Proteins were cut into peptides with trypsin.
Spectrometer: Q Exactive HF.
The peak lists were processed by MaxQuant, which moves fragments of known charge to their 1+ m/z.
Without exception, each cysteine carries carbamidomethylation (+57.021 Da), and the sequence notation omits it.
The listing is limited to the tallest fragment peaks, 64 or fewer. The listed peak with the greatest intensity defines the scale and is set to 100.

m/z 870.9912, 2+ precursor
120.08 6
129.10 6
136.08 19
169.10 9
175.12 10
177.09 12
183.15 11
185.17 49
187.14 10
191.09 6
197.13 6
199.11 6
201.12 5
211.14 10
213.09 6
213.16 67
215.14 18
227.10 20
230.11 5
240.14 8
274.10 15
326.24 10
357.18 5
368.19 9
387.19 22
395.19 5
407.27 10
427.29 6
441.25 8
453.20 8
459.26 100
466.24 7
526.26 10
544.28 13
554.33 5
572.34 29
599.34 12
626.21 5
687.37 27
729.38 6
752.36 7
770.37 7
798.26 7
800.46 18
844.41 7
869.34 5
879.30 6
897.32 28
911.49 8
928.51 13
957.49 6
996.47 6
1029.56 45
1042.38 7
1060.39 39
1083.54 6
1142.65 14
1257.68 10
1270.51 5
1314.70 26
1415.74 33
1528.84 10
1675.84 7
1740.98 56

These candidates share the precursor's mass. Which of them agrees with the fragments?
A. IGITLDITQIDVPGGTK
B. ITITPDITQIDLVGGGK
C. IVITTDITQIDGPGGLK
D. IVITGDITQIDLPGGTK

Result: D, IVITGDITQIDLPGGTK. Matches (b and y ions) = 1 for A, 1 for B, 6 for C and 15 for D.

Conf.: 0.99
Ion assignments: 129.10 (y1-18); 183.15 (int. LP-28); 185.17 (a2); 187.14 (int. IT-28); 197.13 (int. IT-18); 211.14 (int. LP); 213.16 (b2); 215.14 (int. IT); 230.11 (int. TQ); 274.10 (int. TGD); 326.24 (b3); 357.18 (int. QID); 387.19 (int. ITGD); 427.29 (b4); 441.25 (y5-18); 459.26 (y5); 554.33 (y6-18); 572.34 (y6); 599.34 (b6); 687.37 (y7); 800.46 (y8); 911.49 (y9-17); 928.51 (y9); 1029.56 (y10); 1142.65 (y11); 1257.68 (y12); 1314.70 (y13); 1415.74 (y14); 1528.84 (y15); 1740.98 (precursor)